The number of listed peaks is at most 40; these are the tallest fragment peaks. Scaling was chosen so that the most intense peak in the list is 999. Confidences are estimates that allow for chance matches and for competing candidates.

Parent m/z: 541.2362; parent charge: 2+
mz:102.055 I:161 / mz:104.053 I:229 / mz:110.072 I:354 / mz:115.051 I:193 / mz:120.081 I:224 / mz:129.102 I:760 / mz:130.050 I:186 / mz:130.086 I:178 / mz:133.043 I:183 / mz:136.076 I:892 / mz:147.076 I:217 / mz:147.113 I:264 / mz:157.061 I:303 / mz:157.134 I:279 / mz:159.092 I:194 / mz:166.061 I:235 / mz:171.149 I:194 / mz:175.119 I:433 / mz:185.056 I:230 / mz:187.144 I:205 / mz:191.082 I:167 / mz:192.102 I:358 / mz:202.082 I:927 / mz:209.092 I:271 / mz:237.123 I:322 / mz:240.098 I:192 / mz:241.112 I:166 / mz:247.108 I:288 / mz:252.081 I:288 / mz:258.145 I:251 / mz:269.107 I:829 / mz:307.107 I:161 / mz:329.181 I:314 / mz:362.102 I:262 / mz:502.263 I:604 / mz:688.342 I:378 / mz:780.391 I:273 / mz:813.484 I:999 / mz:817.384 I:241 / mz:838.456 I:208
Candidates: {"SNMDDMLQK": "55%", "anything else": "45%"}
Observed mass: 1080.458 Da
Peak annotations:
  147.113 y1
  202.082 b2
  129.102 y1-H2O
  130.086 y1-NH3
  258.145 y2-NH3
  502.263 y4-NH3
  185.056 b2-NH3
  104.053 Imm-M

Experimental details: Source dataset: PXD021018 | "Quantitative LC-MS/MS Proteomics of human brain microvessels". Sample origin: Homo sapiens. Recorded for this sample: material: brain microvessels; extract: tryptic peptides (FASP). The sample was digested using trypsin. How were the spectra acquired? On Q Exactive HF, using HCD.